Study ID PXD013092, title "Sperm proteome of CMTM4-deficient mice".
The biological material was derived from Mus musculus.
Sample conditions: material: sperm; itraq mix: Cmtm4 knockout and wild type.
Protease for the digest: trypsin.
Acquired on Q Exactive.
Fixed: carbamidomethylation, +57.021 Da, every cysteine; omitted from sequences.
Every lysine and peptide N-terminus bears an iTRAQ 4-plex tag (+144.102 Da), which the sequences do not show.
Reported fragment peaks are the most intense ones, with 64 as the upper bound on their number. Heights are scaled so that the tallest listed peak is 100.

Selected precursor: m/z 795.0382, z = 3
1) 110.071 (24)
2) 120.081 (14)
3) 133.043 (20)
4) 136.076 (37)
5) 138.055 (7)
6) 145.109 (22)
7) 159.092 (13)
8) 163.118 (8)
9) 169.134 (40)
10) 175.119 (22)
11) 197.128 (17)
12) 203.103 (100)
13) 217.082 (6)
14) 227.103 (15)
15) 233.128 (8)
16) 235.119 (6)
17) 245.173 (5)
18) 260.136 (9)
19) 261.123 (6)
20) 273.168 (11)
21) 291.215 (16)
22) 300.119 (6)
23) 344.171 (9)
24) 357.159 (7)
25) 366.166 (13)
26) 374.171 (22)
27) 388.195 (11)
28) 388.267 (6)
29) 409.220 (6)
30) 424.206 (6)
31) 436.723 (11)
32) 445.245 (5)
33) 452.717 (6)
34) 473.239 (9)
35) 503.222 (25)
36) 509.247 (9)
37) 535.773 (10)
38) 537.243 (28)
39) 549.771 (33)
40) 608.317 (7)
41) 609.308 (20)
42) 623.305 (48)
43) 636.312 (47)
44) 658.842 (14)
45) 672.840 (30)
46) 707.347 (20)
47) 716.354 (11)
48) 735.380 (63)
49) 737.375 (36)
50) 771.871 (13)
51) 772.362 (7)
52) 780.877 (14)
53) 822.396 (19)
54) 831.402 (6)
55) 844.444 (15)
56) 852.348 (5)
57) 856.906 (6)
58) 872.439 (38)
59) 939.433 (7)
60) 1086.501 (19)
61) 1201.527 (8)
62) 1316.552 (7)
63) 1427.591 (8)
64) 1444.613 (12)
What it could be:
* N[Deamidated]NYVVHPEFVSETCPVYPS - 0.95
Molecular formula: C105[13C]3H155N24[15N]O34S
Precursor error: -1.4 ppm
Matched intensity: 72%
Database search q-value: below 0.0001
Protein match: Sperm microtubule inner protein 6 (Spmip6, F7CUE2)
Protein positions: 197-215
Annotation: imm. H (110.071); imm. F (120.081); imm. C(cam) (133.043); imm. Y (136.076); whole tag (145.109); internal PV-CO (169.134); internal PV (197.128); y2 (203.103); internal SE (217.082); internal PE (227.103); internal YP-CO (233.128); internal HP (235.119); b1 (260.136); internal YP (261.123); internal CPV (357.159); y3 (366.166); internal PEF (374.171); b6²⁺ (436.723); internal PEFV (473.239); a3 (509.247); b3 (537.243); b8²⁺ (549.771); a4 (608.317); b9²⁺ (623.305); b4 (636.312); b10²⁺ (672.840); b11-H2O²⁺ (707.347); b11²⁺ (716.354); b5 (735.380); b12-H2O²⁺ (771.871); b12-NH3²⁺ (772.362); b12²⁺ (780.877); b13-H2O²⁺ (822.396); b13²⁺ (831.402); a6 (844.444); b6 (872.439)